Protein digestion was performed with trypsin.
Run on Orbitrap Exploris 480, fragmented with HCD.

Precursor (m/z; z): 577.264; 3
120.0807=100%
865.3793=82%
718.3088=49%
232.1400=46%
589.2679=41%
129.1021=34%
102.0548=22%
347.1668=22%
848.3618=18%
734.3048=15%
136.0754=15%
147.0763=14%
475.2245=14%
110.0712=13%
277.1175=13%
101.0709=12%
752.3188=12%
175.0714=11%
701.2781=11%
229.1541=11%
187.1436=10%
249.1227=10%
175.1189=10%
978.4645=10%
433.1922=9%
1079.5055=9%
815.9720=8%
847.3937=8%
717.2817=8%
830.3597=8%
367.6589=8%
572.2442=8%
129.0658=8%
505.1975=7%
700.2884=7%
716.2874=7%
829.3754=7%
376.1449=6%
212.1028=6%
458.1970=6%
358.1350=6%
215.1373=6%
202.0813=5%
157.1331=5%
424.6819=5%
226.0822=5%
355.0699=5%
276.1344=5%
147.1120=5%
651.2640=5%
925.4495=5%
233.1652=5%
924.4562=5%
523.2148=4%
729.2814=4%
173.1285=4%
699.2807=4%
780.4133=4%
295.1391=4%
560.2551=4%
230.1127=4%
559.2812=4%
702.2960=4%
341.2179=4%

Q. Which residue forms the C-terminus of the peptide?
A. Arginine [R].

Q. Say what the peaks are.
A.
120.08  imm F
865.38  y7+
718.31  y6+
232.14  y2+
589.27  y5+
102.05  imm E
347.17  y3+
734.30  b7-H2O+
147.08  a2+
475.22  y4+
277.12  int. FE
101.07  imm Q
752.32  b7+
175.07  b2+
701.28  y6-NH3+
187.14  int. TL-CO
249.12  int. FE-CO
175.12  y1+
978.46  y8+
433.19  y7++
1079.51  y9+
847.39  b8-H2O+
572.24  y5-NH3+
505.20  b5-H2O+
376.14  b4+
212.10  int. QT-H2O
458.20  y4-NH3+
358.14  b4-H2O+
215.14  int. TL
202.08  int. SN
424.68  y7-NH3++
276.13  int. FQ
523.21  b5+
295.14  y5++
230.11  int. QT

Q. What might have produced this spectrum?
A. SSNSFQTLFENQN[Deamidated]GR
Reliability: firm
Also possible: none found